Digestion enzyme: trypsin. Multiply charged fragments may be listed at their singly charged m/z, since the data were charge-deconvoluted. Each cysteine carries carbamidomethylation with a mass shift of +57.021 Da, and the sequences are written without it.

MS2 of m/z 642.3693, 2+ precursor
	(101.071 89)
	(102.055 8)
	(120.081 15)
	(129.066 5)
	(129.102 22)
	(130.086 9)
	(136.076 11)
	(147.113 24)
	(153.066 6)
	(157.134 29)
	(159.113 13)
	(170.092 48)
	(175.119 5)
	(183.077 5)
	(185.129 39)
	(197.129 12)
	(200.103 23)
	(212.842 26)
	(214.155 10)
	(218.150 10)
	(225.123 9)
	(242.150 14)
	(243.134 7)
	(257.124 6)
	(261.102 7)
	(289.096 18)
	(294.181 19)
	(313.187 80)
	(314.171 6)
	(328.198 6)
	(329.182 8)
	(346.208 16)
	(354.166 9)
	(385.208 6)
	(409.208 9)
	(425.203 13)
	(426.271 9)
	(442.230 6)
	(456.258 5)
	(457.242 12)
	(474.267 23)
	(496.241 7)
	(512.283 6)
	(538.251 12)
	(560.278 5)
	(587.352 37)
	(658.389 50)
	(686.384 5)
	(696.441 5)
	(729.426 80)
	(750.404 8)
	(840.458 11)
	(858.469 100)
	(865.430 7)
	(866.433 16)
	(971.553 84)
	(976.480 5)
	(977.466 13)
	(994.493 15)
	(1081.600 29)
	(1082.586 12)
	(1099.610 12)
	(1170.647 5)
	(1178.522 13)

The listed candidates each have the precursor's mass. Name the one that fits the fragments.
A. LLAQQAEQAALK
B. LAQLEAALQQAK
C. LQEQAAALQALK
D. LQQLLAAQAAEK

Answer B: LAQLEAALQQAK. Matched fragment ions of the b and y series: 4 for A, 14 for B, 3 for C and 3 for D.

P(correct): 99%
Identified fragments: 101.071 Q immonium; 102.055 E immonium; 129.102 y1-H2O; 130.086 y1-NH3; 147.113 y1; 157.134 a2; 185.129 b2; 200.103 int(AQ); 214.155 int(QL-CO); 218.150 y2; 225.123 int(LE-H2O); 242.150 int(QL); 243.134 int(LE); 257.124 int(QQ); 313.187 b3; 314.171 int(LEA); 328.198 y3-H2O; 329.182 y3-NH3; 346.208 y3; 385.208 int(LEAA); 426.271 b4; 442.230 int(AQLE); 456.258 y4-H2O; 457.242 y4-NH3; 474.267 y4; 587.352 y5; 658.389 y6; 729.426 y7; 840.458 y8-H2O; 858.469 y8; 971.553 y9; 1081.600 y10-H2O; 1082.586 y10-NH3; 1099.610 y10; 1170.647 y11